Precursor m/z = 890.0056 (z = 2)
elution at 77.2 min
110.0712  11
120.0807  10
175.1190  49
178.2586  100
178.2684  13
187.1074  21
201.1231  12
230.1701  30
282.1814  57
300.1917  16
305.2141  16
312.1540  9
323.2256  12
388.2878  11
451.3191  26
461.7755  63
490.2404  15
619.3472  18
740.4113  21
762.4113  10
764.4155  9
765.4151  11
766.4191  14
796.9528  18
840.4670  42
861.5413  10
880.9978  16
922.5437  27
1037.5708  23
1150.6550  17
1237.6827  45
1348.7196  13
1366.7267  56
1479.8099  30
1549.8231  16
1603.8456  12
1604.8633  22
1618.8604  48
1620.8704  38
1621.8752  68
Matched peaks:
* 175.1190 = y(1)
* 187.1074 = b(2)
* 201.1231 = internal SI
* 282.1814 = b(3)-18
* 300.1917 = b(3)
* 305.2141 = tag ion
* 490.2404 = y(3)
* 619.3472 = y(7)^2
* 740.4113 = y(9)^2
* 796.9528 = y(10)^2
* 840.4670 = y(11)^2
* 880.9978 = prec-18^2
* 922.5437 = y(4)
* 1037.5708 = y(5)
* 1150.6550 = y(6)
* 1237.6827 = y(7)
* 1348.7196 = y(8)-18
* 1366.7267 = y(8)
* 1479.8099 = y(9)
Suggested sequence: VSILESLDK[+304.2071]WER (99%)
Modified residues: a TMTpro tag on K9
Chemical formula: C74[13C]7H132N18[15N]2O24
Precursor error: +3.8 ppm
Share of listed intensity explained: 48%
Protein match: cAMP-dependent protein kinase type I-alpha regulatory subunit (Prkar1a, Q9DBC7)
Precursor neutral mass: 1777.997 Da
Order not fixed by the main ion series: W10-E11

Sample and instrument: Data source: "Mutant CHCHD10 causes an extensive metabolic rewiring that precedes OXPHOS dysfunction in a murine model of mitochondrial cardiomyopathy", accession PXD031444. Origin (species): Mus musculus. Sample details: material: heart. Enzyme: trypsin. Data were collected with HCD fragmentation on Orbitrap Fusion Lumos.